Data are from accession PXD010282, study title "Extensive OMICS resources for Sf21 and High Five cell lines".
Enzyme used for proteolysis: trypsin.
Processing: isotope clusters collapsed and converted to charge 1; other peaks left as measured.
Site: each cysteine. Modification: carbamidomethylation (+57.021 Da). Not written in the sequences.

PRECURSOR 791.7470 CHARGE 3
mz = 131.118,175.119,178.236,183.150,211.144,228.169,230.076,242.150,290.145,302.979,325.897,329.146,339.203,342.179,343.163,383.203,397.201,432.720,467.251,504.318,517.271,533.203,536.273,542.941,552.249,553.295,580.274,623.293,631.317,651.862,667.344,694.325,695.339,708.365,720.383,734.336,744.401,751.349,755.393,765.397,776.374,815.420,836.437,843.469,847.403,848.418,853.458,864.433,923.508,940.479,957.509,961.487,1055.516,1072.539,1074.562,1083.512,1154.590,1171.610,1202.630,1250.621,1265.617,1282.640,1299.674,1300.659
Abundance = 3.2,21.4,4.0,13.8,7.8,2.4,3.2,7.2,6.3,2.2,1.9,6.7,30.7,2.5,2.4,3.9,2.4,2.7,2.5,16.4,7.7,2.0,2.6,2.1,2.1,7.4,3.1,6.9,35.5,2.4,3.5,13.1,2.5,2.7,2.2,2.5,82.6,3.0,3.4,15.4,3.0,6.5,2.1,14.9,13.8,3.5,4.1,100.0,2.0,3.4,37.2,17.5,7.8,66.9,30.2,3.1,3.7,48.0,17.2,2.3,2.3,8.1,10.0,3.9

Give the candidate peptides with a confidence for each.
LQSNHNVAPLQVDNVINNIDR 0.99

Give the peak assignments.
175.119 -> y1; 183.150 -> int(PL-CO); 211.144 -> int(PL); 230.076 -> int(DN); 242.150 -> b2; 290.145 -> y2; 329.146 -> int(VDN); 339.203 -> int(PLQ); 342.179 -> int(INN); 343.163 -> int(QVD); 397.201 -> b7++; 432.720 -> b8++; 517.271 -> y4; 553.295 -> int(PLQVD); 631.317 -> y5; 667.344 -> int(PLQVDN); 694.325 -> b6; 744.401 -> y6; 776.374 -> b7-NH3; 815.420 -> b15++; 836.437 -> a8; 843.469 -> y7; 847.403 -> b8-NH3; 864.433 -> b8; 940.479 -> y8-NH3; 957.509 -> y8; 961.487 -> b9; 1055.516 -> y9-NH3; 1072.539 -> y9; 1074.562 -> b10; 1154.590 -> y10-NH3; 1171.610 -> y10; 1202.630 -> b11; 1282.640 -> y11-NH3; 1299.674 -> y11

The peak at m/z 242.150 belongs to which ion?
The peak at m/z 242.150 belongs to b2, i.e. the first 2 residues (LQ), charge 1+.

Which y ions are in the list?
y1, y2, y4, y5, y6, y7, y8, y9, y10 and y11.